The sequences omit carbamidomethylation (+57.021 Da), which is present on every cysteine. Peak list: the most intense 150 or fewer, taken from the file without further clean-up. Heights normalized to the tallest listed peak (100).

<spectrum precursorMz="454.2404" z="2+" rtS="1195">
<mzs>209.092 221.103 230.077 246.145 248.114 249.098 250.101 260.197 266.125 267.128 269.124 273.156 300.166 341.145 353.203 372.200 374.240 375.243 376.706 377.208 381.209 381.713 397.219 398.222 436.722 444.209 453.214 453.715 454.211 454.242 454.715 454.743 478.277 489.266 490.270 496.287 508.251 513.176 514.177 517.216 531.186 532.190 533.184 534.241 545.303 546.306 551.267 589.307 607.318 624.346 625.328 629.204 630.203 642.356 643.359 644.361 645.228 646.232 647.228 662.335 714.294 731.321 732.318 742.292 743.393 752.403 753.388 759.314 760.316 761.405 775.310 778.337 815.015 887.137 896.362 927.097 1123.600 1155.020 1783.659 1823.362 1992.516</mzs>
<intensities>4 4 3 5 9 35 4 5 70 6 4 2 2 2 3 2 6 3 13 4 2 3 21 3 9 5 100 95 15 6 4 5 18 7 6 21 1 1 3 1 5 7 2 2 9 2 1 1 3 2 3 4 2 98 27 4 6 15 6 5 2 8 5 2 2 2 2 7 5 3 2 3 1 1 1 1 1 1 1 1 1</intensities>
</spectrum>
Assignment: HQPGGGKVQ, 98%
Mods: none | Chemical formula: C38H62N14O12 | Theoretical neutral mass: 906.4672 Da | Backbone bonds with an ion: 5 of 8 | Observed mass: 906.466 Da | Order taken from the database: H1-Q2
Fragment assignments:
246.145	y2
248.114	b2-H2O
249.098	b2-NH3
250.101	b2-NH3 M+1
266.125	b2
267.128	b2 M+1
269.124	int(PGGG)
273.156	y6(2+)
300.166	int(GGGK)
372.200	b8-H2O(2+)
374.240	y3
375.243	y3 M+1
381.209	b8(2+)
397.219	int(PGGGK)
398.222	int(PGGGK) M+1
454.242	p(2+)
454.743	p(2+) M+1
496.287	int(PGGGKV)
517.216	b6-NH3
534.241	b6
545.303	y6
546.306	y6 M+1
625.328	y7-NH3
642.356	y7
643.359	y7 M+1
644.361	y7 M+2
662.335	b7
743.393	b8-H2O
753.388	y8-NH3
761.405	b8

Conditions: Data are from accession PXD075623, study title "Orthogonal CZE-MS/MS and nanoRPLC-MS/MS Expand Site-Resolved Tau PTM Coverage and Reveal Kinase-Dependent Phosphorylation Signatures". Derived from Homo sapiens. Conditions of this sample: material: recombinant tau protein; treatment: GSK3β in vitro phosphorylation; tau isoform: 2N4R. Proteins were digested with trypsin. The instrument was Orbitrap Exploris 480, and the fragmentation method was HCD.